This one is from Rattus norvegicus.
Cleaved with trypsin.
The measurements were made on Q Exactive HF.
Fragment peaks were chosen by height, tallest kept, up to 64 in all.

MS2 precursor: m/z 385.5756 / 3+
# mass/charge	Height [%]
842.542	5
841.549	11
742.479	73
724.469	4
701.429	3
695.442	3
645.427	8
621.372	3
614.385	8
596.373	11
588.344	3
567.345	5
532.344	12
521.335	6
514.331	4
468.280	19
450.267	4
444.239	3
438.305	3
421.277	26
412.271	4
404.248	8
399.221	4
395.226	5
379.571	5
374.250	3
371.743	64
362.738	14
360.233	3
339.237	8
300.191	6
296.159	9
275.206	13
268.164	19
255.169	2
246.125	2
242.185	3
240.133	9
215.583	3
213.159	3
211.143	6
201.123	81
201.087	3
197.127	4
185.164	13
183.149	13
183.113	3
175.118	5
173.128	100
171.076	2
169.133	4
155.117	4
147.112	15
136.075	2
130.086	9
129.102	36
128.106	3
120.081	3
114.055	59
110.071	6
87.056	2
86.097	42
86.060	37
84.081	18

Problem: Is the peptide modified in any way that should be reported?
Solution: Yes, it bears acetylation on the N-terminus.

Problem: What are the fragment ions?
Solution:
147.112 y1 +K
275.206 y2 +K
404.248 y3 +E
532.344 y4 +K
645.427 y5 +L
742.479 y6 +P
371.743 y6^2+
841.549 y7 +V
421.277 y7^2+
521.335 y9^2+ +SI
114.055 b1 +[Acetyl]-A
201.087 b2 +S
129.102 y1-H2O
130.086 y1-NH3
514.331 y4-H2O
724.469 y6-H2O
362.738 y6-H2O^2+
412.271 y7-H2O^2+
296.159 b3-H2O
395.226 b4-H2O
86.060 a1
379.571 parent-H2O^3+
169.133 internal-VP-CO
173.128 internal-SI-CO
183.113 internal-SI-H2O
183.149 internal-PL-CO
185.164 internal-IV-CO
197.127 internal-VP
201.123 internal-SI
211.143 internal-PL
213.159 internal-IV
242.185 internal-LK
300.191 internal-SIV
339.237 internal-PLK
438.305 internal-VPLK
468.280 internal-PLKE
596.373 internal-PLKEK
84.081 imm. K-NH3
86.097 imm. L/I

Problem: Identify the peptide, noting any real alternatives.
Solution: [Acetyl]-ASIVPLKEKK
How sure: 99%

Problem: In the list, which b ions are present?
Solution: b1 and b2.